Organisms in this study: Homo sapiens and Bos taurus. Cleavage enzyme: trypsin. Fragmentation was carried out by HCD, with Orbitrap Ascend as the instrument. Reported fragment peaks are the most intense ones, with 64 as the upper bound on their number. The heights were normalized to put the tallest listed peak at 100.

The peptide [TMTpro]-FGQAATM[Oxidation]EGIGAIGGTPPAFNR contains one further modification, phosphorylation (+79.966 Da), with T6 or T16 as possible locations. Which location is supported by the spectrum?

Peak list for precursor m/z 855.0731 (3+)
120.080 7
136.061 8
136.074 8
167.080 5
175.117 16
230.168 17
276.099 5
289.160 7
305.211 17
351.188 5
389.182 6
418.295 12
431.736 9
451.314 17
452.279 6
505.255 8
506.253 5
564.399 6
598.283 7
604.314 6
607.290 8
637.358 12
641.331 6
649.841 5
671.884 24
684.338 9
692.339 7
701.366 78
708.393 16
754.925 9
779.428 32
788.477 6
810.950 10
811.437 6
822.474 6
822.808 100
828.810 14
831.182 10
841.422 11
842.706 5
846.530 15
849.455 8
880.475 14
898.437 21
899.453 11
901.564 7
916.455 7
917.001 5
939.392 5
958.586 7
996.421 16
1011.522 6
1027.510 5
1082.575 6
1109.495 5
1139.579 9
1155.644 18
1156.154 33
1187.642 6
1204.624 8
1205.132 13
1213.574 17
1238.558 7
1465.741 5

Localization to T16 is in line with b6 at 880.475, y9 at 996.421 and b9 at 1213.574; localization to T6 is not. The modification resides on T16; written in full, [TMTpro]-FGQAATM[Oxidation]EGIGAIGGT[Phospho]PPAFNR.

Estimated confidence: secure, 99%
Peaks accounted for: 120.08 -> imm F, 175.12 -> y1, 289.16 -> y2, 305.21 -> tag ion, 351.19 -> y6++, 452.28 -> b1, 604.31 -> y5, 637.36 -> b3, 684.34 -> y6-NH3, 701.37 -> y6, 708.39 -> b4, 779.43 -> b5, 841.42 -> y8-H3PO4, 880.48 -> b6, 898.44 -> y9-H3PO4, 939.39 -> y8, 996.42 -> y9, 1011.52 -> y10-H3PO4, 1027.51 -> b7, 1109.50 -> y10, 1139.58 -> y12-H3PO4, 1213.57 -> b9